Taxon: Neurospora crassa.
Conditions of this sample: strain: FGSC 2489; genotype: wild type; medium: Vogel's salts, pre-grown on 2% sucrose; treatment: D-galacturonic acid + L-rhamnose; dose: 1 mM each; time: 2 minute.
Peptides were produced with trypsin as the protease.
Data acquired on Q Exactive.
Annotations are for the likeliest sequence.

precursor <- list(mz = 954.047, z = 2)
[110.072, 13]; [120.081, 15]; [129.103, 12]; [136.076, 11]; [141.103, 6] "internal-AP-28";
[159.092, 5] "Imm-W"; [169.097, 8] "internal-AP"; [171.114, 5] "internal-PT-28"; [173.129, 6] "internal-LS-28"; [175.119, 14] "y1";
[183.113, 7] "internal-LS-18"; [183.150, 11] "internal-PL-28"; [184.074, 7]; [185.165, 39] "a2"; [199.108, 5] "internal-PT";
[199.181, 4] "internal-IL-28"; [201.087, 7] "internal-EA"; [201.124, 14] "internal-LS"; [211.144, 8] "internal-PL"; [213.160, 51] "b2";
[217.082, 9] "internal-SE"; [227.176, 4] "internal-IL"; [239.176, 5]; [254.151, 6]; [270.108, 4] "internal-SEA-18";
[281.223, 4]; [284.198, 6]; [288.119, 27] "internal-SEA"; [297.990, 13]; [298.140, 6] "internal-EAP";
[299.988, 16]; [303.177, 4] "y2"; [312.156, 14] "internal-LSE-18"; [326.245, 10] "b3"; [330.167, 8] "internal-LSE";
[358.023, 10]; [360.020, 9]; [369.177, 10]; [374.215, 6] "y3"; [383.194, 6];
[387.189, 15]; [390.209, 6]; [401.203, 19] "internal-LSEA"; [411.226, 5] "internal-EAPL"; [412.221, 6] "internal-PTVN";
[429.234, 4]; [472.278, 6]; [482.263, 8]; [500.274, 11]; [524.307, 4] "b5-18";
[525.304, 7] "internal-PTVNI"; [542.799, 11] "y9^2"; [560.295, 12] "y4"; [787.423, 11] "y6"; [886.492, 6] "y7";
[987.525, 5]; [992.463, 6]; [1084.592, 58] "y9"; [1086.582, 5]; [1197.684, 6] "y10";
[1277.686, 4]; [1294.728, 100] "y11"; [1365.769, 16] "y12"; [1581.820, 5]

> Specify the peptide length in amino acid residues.
Number of residues: 17.

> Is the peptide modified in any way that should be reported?
The answer is no.

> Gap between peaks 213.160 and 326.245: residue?
Peak-to-peak difference 113.085; matches leucine or isoleucine (L/I), residue mass 113.084.

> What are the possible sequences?
1) VILSEAPLPTVNIWAQR	99%

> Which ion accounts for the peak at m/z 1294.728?
Ion y11 is the peak at m/z 1294.728: the last 11 residues (PLPTVNIWAQR), charge 1+.

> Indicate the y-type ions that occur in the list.
y1, y2, y3, y4, y6, y7, y9, y10, y11 and y12.

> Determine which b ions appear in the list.
b2 and b3.

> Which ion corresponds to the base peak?
m/z 1294.728 corresponds to y11, i.e. the last 11 residues (PLPTVNIWAQR), charge 1+.